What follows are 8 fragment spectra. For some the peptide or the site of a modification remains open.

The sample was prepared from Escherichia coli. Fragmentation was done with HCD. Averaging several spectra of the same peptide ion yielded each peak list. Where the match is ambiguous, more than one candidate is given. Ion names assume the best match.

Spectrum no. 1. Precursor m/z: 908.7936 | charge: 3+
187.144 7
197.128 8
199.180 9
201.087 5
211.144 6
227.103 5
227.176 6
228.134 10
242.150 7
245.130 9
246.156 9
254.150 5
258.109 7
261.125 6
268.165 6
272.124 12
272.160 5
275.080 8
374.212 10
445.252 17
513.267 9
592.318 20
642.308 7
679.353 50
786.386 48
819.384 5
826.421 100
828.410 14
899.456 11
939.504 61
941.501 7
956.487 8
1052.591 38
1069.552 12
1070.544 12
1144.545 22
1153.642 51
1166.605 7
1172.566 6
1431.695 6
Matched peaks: 246.16 is y2 +AR, 374.21 is y3 +Q, 445.25 is y4 +A, 592.32 is y5 +F, 679.35 is y6 +S, 826.42 is y7 +F, 939.50 is y8 +L, 1052.59 is y9 +L, 1153.64 is y10 +T, 828.41 is y14(2+), 272.12 is b3 +AAE, 513.27 is b5 +QL, 642.31 is b6 +E, 899.46 is b8 +KE, 1069.55 is b10 +GI, 199.18 is internal-LL-CO, 201.09 is internal-AE, 227.18 is internal-LL, 228.13 is internal-IN, 242.15 is internal-QL, 258.11 is internal-EQ, 275.08 is internal-NC(+57.02), 1070.54 is b10 iso1
Ranked matches: {"AAEQLEKEGINC(+57.02)N(+0.98)LTLLFSFAQAR": 0.50, "AAEQLEKEGIN(+0.98)C(+57.02)NLTLLFSFAQAR": 0.50}
These differ only in where the modification sits.
Protein: Transaldolase B (talB, P0A870); Protein positions: 142-165; Protein's organism: Escherichia coli

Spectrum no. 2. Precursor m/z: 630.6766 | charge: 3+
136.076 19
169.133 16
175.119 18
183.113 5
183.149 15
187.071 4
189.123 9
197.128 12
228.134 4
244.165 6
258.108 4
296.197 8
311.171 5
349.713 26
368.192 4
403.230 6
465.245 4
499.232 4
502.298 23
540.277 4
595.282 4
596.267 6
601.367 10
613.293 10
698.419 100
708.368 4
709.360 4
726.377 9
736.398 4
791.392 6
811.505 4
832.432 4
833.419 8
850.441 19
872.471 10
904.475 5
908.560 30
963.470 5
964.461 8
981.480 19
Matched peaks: 175.12 is y1 +R, 403.23 is y3 +ID, 502.30 is y4 +V, 601.37 is y5 +V, 698.42 is y6 +P, 349.71 is y6(2+), 811.51 is y7 +I, 908.56 is y8 +P, 540.28 is b7, 736.40 is b9 +PV, 872.47 is y17-H2O(2+), 465.25 is b6-H2O, 833.42 is b10-H2O, 964.46 is b11-H2O, 169.13 is internal-PV-CO, 197.13 is internal-PV, 296.20 is internal-PVV
Ranked matches: {"AGPGSLGPVN(+0.98)MPIPVVIDR": 0.99}
Elemental formula: C84H140N22O25S; Cleavages seen: 9 of 18; Protein: Proline--tRNA ligase (proS, P16659); Protein positions: 333-351; Protein's organism: Escherichia coli

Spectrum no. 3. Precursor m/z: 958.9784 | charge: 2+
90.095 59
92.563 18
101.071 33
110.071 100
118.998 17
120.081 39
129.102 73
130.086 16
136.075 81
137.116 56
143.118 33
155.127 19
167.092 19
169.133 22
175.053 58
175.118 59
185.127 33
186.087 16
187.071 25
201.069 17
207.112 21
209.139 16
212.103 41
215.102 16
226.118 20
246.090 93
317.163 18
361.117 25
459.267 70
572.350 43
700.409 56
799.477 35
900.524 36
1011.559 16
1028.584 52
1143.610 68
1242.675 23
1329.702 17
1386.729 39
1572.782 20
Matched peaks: 175.12 is y1 +R, 459.27 is y4 +GQV, 572.35 is y5 +L, 700.41 is y6 +Q, 799.48 is y7 +V, 900.52 is y8 +T, 1028.58 is y9 +Q, 1143.61 is y10 +D, 1242.68 is y11 +V, 1329.70 is y12 +S, 1386.73 is y13 +G, 1572.78 is y15 +DA, 175.05 is b2 +AC, 246.09 is b3 +A, 1011.56 is y9-NH3, 186.09 is internal-GQ, 187.07 is internal-DA, 215.10 is internal-VD, 101.07 is imm Q
Ranked matches: {"ACAVDAGSVDQTVQLGQVR": 0.99}
Elemental formula: C78H133N25O29S; Cleavages seen: 14 of 18; Protein: Type-1 fimbrial protein, A chain (fimA, P04128); Protein positions: 43-61; Protein's organism: Escherichia coli

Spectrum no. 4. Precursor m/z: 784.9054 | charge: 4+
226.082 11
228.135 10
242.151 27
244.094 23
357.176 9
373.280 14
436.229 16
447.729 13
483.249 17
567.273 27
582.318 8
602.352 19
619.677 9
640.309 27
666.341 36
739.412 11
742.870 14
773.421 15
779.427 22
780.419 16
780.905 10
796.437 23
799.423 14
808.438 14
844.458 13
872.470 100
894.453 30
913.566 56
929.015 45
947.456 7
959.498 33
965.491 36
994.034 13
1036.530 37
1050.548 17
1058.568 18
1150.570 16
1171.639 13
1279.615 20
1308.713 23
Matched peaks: 373.28 is y3 +LLK, 602.35 is y6 +GGD, 739.41 is y7 +H, 796.44 is y8 +G, 959.50 is y9 +Y, 1058.57 is y10 +V, 1308.71 is y12 +HL, 808.44 is y15(2+) +AHV, 872.47 is y17(2+) +GA, 929.02 is y18(2+) +L, 619.68 is y18(3+), 567.27 is b5, 666.34 is b6 +V, 779.43 is b7 +I, 894.45 is b8 +D, 447.73 is b8(2+), 965.49 is b9 +A, 483.25 is b9(2+), 1036.53 is b10 +A, 228.14 is internal-VQ, 242.15 is internal-LGA, 780.42 is b7 iso1
Ranked matches: {"AMVQHVIDAAN(+0.98)ELGAAHVHLVYGHGGDLLK": 0.99}
Elemental formula: C139H218N40O41S; Cleavages seen: 16 of 29; Protein: Bifunctional protein GlmU (glmU, P0ACC7); Protein positions: 34-63; Protein's organism: Escherichia coli

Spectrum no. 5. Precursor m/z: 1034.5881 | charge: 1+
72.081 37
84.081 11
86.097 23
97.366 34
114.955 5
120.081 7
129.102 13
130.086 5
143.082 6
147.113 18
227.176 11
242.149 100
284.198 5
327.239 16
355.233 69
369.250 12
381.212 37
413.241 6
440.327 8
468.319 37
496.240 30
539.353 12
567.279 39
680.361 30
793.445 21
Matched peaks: 147.11 is y1 +K, 381.21 is y3 +SF, 496.24 is y4 +D, 567.28 is y5 +A, 680.36 is y6 +L, 793.45 is y7 +L, 143.08 is b2 +AA, 242.15 is b3 +V, 355.23 is b4 +L, 468.32 is b5 +L, 539.35 is b6 +A, 129.10 is y1-H2O, 327.24 is a4, 440.33 is a5, 227.18 is internal-LL, 284.20 is internal-AVL, 413.24 is internal-LLAD, 72.08 is imm V, 84.08 is imm K-NH3, 86.10 is imm L/I, 120.08 is imm F
Ranked matches: {"AAVLLADSFK": 0.99}
Elemental formula: C48H79N11O14; Cleavages seen: 7 of 9; Protein: Phosphoheptose isomerase (gmhA, P63224); Protein positions: 33-42; Protein's organism: Escherichia coli

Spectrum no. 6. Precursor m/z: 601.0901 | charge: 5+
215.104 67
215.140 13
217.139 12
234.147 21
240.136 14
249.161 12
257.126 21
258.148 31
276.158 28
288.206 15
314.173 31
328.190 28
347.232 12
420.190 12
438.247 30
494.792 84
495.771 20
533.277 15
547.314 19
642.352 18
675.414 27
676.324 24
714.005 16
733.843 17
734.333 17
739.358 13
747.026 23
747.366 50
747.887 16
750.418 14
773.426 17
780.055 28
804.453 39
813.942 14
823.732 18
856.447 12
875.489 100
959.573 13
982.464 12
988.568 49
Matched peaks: 276.16 is y2 +EK, 676.32 is y6, 747.37 is y7 +A, 714.01 is y18(3+), 747.03 is y19(3+) +V, 780.06 is y20(3+) +V, 823.73 is y21(3+) +M, 257.13 is b3 +AGQ, 420.19 is b4 +Y, 533.28 is b5 +L, 258.15 is y2-H2O
Ranked matches: {"AGQYLMVVMDERDKRPFSMASTPDEK": 0.90}
Elemental formula: C128H205N35O42S3; Cleavages seen: 9 of 25; Protein: NAD(P)H-flavin reductase (fre, P0AEN1); Protein positions: 33-58; Protein's organism: Escherichia coli

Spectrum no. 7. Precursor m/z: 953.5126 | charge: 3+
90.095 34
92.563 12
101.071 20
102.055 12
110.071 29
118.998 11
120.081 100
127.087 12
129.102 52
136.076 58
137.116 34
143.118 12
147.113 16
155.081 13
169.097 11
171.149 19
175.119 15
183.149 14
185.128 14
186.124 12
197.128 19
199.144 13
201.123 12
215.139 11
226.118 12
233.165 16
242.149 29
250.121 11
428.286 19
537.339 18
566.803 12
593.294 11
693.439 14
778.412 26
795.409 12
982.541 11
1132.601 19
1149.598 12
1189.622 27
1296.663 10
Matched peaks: 147.11 is y1 +K, 250.12 is y2 +C, 593.29 is y5 +TEL, 778.41 is y7 +GK, 1132.60 is y11, 566.80 is y11(2+), 1189.62 is y12 +G, 242.15 is b3 +AGL, 795.41 is b8, 1149.60 is b12, 1296.66 is b13 +F, 129.10 is y1-H2O, 101.07 is a2, 102.06 is imm E, 120.08 is imm F
Ranked matches: {"AGLADPNRPIGSFLFLGPTGVGKTELCK": 0.90}
Elemental formula: C129H208N34O37S; Cleavages seen: 10 of 27; Protein: Chaperone protein ClpB (clpB, P63284); Protein positions: 589-616; Protein's organism: Escherichia coli

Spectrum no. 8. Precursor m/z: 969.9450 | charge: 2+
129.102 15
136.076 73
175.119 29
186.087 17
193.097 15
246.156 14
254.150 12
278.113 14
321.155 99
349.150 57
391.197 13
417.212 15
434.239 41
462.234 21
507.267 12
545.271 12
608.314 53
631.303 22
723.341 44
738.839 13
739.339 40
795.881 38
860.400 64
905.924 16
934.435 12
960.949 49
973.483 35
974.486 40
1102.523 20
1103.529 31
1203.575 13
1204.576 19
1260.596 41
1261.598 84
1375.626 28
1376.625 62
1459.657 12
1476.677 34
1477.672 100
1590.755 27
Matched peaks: 175.12 is y1 +R, 246.16 is y2 +A, 974.49 is y8, 1103.53 is y9 +E, 1204.58 is y10 +T, 1261.60 is y11 +G, 631.30 is y11(2+), 1376.63 is y12 +D, 1477.67 is y13 +T, 739.34 is y13(2+), 1590.76 is y14 +L, 795.88 is y14(2+), 905.92 is y16(2+) +GY, 934.44 is y17(2+) +G, 186.09 is b3 +AGG, 349.15 is b4 +Y, 462.23 is b5 +L, 1459.66 is y13-H2O, 545.27 is b6-H2O, 321.16 is a4, 434.24 is a5, 960.95 is precursor-H2O(2+), 278.11 is internal-GGY, 391.20 is internal-GGYL, 136.08 is imm Y
Ranked matches: {"AGGYLTDGTELHDTN(+0.98)FAR": 0.99}
Elemental formula: C83H123N23O31; Cleavages seen: 12 of 17; Protein: Pyruvate dehydrogenase [ubiquinone] (poxB, P07003); Protein positions: 472-489; Protein's organism: Escherichia coli